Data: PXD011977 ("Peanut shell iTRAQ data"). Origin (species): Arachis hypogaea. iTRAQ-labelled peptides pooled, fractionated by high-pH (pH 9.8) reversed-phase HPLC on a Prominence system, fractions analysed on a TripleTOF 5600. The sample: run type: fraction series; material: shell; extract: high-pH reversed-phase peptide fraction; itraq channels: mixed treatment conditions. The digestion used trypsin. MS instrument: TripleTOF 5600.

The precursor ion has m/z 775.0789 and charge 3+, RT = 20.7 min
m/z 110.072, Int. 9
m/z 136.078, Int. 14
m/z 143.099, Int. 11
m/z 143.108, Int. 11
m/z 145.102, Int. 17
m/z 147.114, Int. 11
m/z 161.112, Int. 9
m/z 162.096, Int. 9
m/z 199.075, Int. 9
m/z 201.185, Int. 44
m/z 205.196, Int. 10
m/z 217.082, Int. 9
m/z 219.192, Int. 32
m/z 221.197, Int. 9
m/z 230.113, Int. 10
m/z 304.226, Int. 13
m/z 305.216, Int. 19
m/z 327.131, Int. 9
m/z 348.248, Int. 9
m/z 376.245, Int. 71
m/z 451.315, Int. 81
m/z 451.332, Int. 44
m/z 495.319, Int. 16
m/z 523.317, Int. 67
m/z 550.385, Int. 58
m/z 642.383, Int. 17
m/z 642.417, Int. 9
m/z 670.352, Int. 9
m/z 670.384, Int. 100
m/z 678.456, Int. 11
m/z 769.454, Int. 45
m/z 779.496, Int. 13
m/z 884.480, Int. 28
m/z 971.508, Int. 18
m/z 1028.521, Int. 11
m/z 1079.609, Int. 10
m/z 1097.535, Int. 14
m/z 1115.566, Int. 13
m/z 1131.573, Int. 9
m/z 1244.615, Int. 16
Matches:
1. [+304.2054]-AFFVN[+0.9840]SGSEANDTQVK[+304.2054] | 99%
Mods: an iTRAQ 8-plex tag on the N-terminus, deamidation on N5 and an iTRAQ 8-plex tag on K16 | Elemental formula: C88[13C]14H159N25[15N]2O34 | Theoretical neutral mass: 2322.1953 Da | Mass error: +8.4 ppm | Share of listed intensity explained: 67% | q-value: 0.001 | Residues whose order the peaks leave open: A10-D12
Labelled peaks: 670.384 -> b3, 451.315 -> y1, 376.245 -> b1, 523.317 -> b2, 550.385 -> y2, 769.454 -> b4, 884.480 -> b5, 971.508 -> b6, 642.383 -> a3, 495.319 -> a2, 1244.615 -> b9, 1097.535 -> b8-H2O, 1115.566 -> b8, 779.496 -> y4, 678.456 -> y3, 1028.521 -> b7, 230.113 -> internal TQ, 1079.609 -> y7, 217.082 -> internal SE, 348.248 -> a1